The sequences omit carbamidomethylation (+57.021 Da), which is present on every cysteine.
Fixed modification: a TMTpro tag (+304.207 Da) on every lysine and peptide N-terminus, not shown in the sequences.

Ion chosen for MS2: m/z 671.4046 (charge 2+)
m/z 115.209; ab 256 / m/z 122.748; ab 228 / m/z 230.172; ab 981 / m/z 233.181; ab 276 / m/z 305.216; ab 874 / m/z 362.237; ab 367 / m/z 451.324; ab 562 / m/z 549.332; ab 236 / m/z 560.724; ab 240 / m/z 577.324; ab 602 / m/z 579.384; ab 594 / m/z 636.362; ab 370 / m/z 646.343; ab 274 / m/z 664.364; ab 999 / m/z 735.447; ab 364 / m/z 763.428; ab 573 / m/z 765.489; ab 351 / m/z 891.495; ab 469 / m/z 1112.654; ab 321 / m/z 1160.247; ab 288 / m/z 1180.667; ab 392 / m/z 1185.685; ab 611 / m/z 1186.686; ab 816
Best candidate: GSQSVQK
P(correct): 95%
Also possible: none close
Mods: only the fixed ones | Molecular formula: C45[13C]14H102N12[15N]4O18 | Theoretical neutral mass: 1340.7909 Da | Explained intensity: 53% | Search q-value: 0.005 | Measured neutral mass: 1340.795 Da | Order not fixed by the main ion series: S2-Q3
Peak annotations: b4 (664.36) | whole tag (305.22) | b3 (577.32) | y2 (579.38) | b5 (763.43) | y1 (451.32) | b6 (891.50) | b1 (362.24) | y4 (765.49) | b4-18 (646.34) | a3 (549.33)

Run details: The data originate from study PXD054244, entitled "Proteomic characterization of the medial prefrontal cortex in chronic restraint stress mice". Sample origin: Mus musculus. Recorded for this sample: material: medial prefrontal cortex. The digesting enzyme was trypsin. Note that the instrument was Orbitrap Fusion Lumos.